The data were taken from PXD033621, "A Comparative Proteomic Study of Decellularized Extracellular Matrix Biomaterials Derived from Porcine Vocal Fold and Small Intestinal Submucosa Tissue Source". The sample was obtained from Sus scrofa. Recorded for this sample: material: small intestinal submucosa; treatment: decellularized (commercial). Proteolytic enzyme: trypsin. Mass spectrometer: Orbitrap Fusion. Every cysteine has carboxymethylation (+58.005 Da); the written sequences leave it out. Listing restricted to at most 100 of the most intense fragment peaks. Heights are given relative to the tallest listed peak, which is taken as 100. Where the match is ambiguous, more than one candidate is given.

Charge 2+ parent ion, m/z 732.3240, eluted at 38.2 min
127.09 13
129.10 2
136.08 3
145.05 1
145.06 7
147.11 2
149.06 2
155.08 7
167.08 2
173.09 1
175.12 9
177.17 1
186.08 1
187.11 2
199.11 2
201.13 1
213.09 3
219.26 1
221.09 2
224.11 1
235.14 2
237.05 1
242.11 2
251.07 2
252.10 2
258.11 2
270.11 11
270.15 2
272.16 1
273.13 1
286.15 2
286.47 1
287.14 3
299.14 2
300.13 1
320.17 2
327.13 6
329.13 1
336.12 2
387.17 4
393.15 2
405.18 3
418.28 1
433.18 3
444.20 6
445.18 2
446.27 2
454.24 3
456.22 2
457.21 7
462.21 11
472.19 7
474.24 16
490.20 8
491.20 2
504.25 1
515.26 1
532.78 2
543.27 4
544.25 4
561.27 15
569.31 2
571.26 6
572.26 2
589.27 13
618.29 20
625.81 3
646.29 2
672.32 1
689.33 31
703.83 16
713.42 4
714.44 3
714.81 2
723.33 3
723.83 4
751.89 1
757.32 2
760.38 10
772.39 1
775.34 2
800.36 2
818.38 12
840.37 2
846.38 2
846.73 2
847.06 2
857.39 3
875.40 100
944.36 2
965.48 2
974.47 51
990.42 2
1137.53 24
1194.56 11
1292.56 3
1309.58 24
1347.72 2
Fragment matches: 175.12 (y1), 474.24 (y4), 561.27 (y5), 618.29 (y6), 689.33 (y7), 818.38 (y8), 875.40 (y9), 974.47 (y10), 1137.53 (y11), 1194.56 (y12), 1309.58 (y13), 703.83 (y14 2+), 155.08 (b2), 270.11 (b3), 327.13 (b4), 490.20 (b5), 589.27 (b6), 646.29 (b7), 775.34 (b8), 846.38 (b9), 287.14 (y2-NH3), 457.21 (y4-NH3), 544.25 (y5-NH3), 800.36 (y8-H2O), 857.39 (y9-H2O), 1292.56 (y13-NH3), 252.10 (b3-H2O), 472.19 (b5-H2O), 571.26 (b6-H2O), 757.32 (b8-H2O), 127.09 (a2), 242.11 (a3), 299.14 (a4), 462.21 (a5), 723.33 (precursor-H2O 2+), 145.06 (internal GS), 213.09 (internal PD), 221.09 (internal GY), 258.11 (internal GEA), 300.13 (internal P(+15.99)GE), 320.17 (internal GYV), 336.12 (internal DGY), 433.18 (internal PDGY), 136.08 (Imm-Y), 723.83 (precursor-H2O 2+ isotope)
Likeliest peptide: GPDGYVGEAGSP(+15.99)GER
Certainty: likely